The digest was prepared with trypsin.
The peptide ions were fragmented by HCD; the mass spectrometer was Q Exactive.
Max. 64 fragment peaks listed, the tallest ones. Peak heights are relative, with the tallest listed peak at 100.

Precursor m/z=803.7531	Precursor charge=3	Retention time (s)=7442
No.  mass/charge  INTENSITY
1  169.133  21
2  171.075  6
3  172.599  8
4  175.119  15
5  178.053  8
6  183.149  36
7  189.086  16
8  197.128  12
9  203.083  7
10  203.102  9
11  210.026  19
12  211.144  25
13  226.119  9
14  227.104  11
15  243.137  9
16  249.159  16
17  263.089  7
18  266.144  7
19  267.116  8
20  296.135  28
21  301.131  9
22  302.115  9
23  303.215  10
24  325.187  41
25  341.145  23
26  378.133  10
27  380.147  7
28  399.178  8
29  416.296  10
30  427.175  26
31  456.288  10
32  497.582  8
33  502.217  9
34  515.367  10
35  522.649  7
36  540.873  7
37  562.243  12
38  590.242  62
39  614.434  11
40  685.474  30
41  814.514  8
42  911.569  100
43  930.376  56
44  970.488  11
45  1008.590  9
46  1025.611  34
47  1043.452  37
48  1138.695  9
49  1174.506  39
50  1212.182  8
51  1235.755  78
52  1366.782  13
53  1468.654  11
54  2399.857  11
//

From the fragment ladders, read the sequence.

The precursor appears at m/z 803.7531 with charge 3+; its neutral mass is 2408.237 Da.

Reading the y ions from the C-terminus, with water plus a proton (19.018) as the start:
y1 175.119: +156.101 = R
y3 416.296: +241.177 = possibly K + L/I (order not shown)
y4 515.367: +99.071 = V
y5 614.434: +99.067 = V
y6 685.474: +71.040 = A
y7 814.514: +129.040 = E
y8 911.569: +97.055 = P
y9 1025.611: +114.042 = N
y10 1138.695: +113.084 = L/I
y11 1235.755: +97.060 = P
y12 1366.782: +131.027 = M
Remainder from the last y ion to MH+: 1042.46 = a gap, left open

Series: b; read from: N-terminus; start: a proton (1.007):
b ion 296.135: +295.128 = a gap, left open
b ion 427.175: +131.040 = M
b ion 590.242: +163.067 = Y
b ion 930.376: +340.134 = a gap, left open
b ion 1043.452: +113.076 = L/I
b ion 1174.506: +131.054 = M

So far the sequence reads [295.128]MY[340.134]LMPLNPEAVV[241.177]R, with masses in place of the unread parts. Each L may be isoleucine.

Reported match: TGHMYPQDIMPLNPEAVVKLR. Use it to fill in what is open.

Gap 295.128 -> TGH (295.128)
Gap 340.134 -> PQD (340.138)
Gap 241.177 -> KL (241.179)
Calculated mass 2408.234 Da; observed 2408.237 Da.

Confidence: 0.99
Peak assignments: y1 = 175.119; internal PL-28 = 183.149; internal PL = 211.144; internal PQ = 226.119; internal PE = 227.104; b3 = 296.135; internal PLN = 325.187; internal PQD = 341.145; b7-18^2 = 399.178; y3 = 416.296; b4 = 427.175; y8^2 = 456.288; y4 = 515.367; a5 = 562.243; b5 = 590.242; y5 = 614.434; y6 = 685.474; y7 = 814.514; y8 = 911.569; b8 = 930.376; y9-17 = 1008.590; y9 = 1025.611; b9 = 1043.452; y10 = 1138.695; b10 = 1174.506; y11 = 1235.755; y12 = 1366.782